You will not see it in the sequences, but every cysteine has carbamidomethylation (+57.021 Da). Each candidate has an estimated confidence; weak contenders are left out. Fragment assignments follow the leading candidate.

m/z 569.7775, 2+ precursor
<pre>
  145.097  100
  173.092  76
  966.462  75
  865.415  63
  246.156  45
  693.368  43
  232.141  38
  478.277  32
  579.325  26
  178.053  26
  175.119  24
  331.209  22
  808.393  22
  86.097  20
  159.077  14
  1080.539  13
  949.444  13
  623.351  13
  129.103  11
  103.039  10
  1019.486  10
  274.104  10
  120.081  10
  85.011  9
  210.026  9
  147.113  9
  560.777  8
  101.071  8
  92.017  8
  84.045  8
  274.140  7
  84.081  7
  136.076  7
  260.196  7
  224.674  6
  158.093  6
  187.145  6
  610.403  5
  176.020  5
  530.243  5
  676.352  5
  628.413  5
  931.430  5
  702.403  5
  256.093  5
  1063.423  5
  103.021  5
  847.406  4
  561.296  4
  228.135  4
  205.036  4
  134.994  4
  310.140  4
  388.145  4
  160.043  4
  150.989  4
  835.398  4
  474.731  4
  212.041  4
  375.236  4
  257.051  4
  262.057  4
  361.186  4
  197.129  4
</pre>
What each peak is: y1 (175.119); y2 (232.141); y3 (331.209); y4 (478.277); y5 (579.325); y6 (693.368); y7 (808.393); y8 (865.415); y9 (966.462); b2 (173.092); b3 (274.140); y1-NH3 (158.093); y8-H2O (847.406); y9-NH3 (949.444); y9-H2O^2+ (474.731); y10-H2O (1019.486); a2 (145.097); p-H2O^2+ (560.777); internal-TG (159.077); internal-TGD-H2O (256.093); internal-TGD (274.104); internal-TGDN (388.145); F immonium (120.081)
Match: TATGDNTFVGR (confidence 0.99)
Modifications: none; Elemental formula: C47H75N15O18; Monoisotopic mass: 1137.5415 Da; Mass error: -0.9 ppm; Bonds covered: 9 of 10; Precursor neutral mass: 1137.540 Da; Order taken from the database: T1-A2

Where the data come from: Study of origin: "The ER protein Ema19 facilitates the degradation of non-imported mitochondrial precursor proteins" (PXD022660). Species in the dataset: Chlamydomonas reinhardtii and Saccharomyces cerevisiae. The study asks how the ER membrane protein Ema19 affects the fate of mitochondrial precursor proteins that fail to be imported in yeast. Sample conditions: material: cell lysate; medium: full medium with 2% glucose; extract: GFP-Trap co-immunoprecipitation, on-bead tryptic digest. The sample was digested using trypsin. For these measurements the instrument was Q Exactive HF. Peaks come from MaxQuant's processed lists, in which most multiply charged fragments are given as 1+.